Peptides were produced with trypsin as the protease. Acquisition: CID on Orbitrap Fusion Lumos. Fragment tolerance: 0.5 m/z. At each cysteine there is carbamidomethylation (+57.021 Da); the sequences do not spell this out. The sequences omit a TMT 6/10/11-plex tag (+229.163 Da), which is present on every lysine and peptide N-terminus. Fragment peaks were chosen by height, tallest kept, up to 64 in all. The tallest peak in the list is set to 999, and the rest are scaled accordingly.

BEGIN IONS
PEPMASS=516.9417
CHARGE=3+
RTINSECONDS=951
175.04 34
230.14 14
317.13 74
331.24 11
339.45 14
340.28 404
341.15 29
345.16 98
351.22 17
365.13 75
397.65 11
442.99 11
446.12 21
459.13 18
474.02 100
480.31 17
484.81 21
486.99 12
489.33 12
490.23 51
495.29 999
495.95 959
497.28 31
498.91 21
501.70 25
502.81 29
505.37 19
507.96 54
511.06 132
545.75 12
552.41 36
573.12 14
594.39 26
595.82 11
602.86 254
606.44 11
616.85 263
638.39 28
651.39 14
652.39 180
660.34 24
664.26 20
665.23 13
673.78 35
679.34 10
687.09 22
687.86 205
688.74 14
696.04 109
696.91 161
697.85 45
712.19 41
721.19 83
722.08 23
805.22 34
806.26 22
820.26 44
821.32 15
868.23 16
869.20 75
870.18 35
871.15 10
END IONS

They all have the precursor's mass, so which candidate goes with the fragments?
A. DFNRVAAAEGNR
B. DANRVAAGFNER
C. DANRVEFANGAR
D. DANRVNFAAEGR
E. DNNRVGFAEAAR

Choice E, DNNRVGFAEAAR.

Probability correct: 0.99
Interpreted peaks: 175.04 (y1), 345.16 (b1), 365.13 (b4++), 446.12 (y4), 511.06 (precursor-H2O+++), 552.41 (b8++), 602.86 (y11++), 616.85 (b9++), 652.39 (b10++), 664.26 (y6), 687.86 (b11++), 712.19 (b4-NH3), 721.19 (y7), 722.08 (y7 iso1), 820.26 (y8), 821.32 (y8 iso1)